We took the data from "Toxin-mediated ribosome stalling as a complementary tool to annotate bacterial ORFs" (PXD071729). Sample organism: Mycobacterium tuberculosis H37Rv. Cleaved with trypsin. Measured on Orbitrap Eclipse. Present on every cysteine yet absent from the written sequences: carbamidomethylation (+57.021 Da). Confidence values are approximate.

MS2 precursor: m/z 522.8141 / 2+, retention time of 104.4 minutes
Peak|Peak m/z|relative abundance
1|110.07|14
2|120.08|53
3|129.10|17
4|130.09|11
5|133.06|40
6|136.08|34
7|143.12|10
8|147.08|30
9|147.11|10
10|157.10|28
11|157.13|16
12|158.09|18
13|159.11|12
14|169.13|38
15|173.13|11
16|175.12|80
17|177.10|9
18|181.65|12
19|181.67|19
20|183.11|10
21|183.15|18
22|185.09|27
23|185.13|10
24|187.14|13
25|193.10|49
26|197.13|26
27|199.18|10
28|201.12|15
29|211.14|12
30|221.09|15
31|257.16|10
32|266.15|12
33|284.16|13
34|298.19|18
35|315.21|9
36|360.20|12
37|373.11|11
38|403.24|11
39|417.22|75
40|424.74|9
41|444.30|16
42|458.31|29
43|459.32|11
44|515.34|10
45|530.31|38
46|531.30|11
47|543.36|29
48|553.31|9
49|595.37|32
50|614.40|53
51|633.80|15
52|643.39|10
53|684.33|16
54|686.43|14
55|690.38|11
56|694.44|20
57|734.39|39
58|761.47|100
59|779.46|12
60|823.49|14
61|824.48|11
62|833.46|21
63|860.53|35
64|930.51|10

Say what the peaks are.
120.08 → F immonium
157.10 → a(2)
158.09 → y(1)-17
175.12 → y(1)
185.09 → b(2)
257.16 → y(2)-17
266.15 → b(3)-18
284.16 → b(3)
444.30 → y(4)
543.36 → y(5)
614.40 → y(6)
761.47 → y(7)
860.53 → y(8)

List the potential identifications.
1. SPVFAVAVVR	confident

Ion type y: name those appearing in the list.
y1, y4, y5, y6, y7 and y8.

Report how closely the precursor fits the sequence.
Referenced to the computed m/z of 522.8137, the error is +0.8 ppm.